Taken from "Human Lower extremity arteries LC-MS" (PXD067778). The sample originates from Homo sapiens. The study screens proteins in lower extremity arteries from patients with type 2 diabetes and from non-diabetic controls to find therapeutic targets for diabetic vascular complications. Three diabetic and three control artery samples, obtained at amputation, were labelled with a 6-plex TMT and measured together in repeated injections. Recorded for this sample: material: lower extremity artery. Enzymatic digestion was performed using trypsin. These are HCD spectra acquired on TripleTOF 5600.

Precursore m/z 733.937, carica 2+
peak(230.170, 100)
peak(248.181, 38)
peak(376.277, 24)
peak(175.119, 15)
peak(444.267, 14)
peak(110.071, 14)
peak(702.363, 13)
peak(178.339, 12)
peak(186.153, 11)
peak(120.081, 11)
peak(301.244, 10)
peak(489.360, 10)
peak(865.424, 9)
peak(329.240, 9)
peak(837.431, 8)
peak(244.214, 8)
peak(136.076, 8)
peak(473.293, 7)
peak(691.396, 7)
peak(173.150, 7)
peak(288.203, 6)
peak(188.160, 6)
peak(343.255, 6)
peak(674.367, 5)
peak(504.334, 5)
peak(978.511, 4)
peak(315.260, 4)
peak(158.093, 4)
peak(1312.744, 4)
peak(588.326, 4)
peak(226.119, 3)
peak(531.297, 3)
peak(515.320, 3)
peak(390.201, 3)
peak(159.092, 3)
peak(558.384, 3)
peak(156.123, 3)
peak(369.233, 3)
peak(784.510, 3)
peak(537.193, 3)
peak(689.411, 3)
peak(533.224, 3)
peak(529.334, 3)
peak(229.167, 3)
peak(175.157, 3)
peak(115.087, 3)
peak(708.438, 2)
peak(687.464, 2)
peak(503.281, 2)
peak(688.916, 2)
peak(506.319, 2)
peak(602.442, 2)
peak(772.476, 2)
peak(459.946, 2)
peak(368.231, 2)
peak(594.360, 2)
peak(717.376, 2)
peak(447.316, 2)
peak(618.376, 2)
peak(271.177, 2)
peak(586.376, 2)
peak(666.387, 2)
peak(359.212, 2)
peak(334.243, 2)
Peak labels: 376.277 is y1 +K(tmt), 489.360 is y2 +L, 602.442 is y3 +I, 329.240 is b1 +(tmt)-V, 444.267 is b2 +D, 531.297 is b3 +S, 588.326 is b4 +G, 702.363 is b5 +N, 865.424 is b6 +Y, 978.511 is b7 +I, 301.244 is a1, 674.367 is a5, 837.431 is a6, 136.076 is Y immonium, 230.170 is intact tag
Likeliest peptide: (tmt)-VDSGNYILK(tmt)
Estimated probability: 0.99
Cleavages seen: 8 of 8 | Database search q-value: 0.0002 | Protein: Titin (TTN, Q8WZ42) | Location: 23536-23544 | Taxon: Homo sapiens